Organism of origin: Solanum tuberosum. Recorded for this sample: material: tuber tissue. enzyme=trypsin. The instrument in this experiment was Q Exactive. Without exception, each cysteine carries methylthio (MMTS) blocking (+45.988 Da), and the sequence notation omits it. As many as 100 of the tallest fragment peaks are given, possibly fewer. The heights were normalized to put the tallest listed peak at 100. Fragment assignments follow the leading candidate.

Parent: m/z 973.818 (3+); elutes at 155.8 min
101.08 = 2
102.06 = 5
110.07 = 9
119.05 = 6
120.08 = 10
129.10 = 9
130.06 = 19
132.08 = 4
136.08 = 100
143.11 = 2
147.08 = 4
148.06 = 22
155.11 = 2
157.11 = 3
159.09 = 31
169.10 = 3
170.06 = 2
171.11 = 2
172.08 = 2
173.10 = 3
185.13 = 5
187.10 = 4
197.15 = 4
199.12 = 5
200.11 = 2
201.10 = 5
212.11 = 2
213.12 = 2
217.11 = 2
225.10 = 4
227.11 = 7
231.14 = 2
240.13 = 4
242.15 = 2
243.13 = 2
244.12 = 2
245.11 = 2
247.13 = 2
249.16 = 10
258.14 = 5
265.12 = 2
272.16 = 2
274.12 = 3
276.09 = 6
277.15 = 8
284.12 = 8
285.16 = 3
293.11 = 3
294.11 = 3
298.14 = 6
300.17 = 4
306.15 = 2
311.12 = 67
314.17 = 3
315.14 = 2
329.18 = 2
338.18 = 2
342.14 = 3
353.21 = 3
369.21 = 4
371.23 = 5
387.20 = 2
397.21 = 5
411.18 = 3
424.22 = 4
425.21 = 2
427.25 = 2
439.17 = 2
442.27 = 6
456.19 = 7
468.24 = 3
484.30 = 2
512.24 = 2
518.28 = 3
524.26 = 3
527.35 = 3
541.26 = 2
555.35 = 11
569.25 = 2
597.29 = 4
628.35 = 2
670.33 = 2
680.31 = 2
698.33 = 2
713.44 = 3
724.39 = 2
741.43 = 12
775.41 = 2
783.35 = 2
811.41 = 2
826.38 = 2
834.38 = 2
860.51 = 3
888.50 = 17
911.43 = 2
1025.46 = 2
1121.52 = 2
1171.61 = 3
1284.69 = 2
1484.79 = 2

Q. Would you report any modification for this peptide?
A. No.

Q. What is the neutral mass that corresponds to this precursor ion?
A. 2918.432 Da, found by subtracting 1.00728 from the m/z and multiplying the difference by 3.

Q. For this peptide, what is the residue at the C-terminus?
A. That is glutamate (E).

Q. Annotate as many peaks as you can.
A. {"148.06": "y1+ +E", "311.12": "y2+ +Y", "834.38": "y6+", "1121.52": "y9+ +SSL", "258.14": "b2+ +KE", "371.23": "b3+ +I", "442.27": "b4+ +A", "555.35": "b5+ +L", "741.43": "b6+ +W", "888.50": "b7+ +F", "1171.61": "b10+ +PEG", "1284.69": "b11+ +I", "1484.79": "b13+ +AE", "293.11": "y2-H2O+", "353.21": "b3-H2O+", "527.35": "a5+", "713.44": "a6+", "860.51": "a7+", "274.12": "internal SW", "284.12": "internal PEG", "300.17": "internal LW", "315.14": "internal WQ", "338.18": "internal SLH", "397.21": "internal PEGI", "411.18": "internal HSW", "468.24": "internal PEGIA", "524.26": "internal LHSW", "597.29": "internal PEGIAE", "102.06": "Imm-E", "110.07": "Imm-H", "120.08": "Imm-F", "136.08": "Imm-Y", "159.09": "Imm-W"}

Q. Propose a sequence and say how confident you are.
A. KEIALWFPEGIAEWQSSLHSWIYE (secure)

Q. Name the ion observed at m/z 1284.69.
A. Assignment for m/z 1284.69: b11+, i.e. the first 11 residues (KEIALWFPEGI), charge 1+.

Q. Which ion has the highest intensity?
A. The peak at m/z 136.08 is the ion Imm-Y, which here means the immonium ion of tyrosine.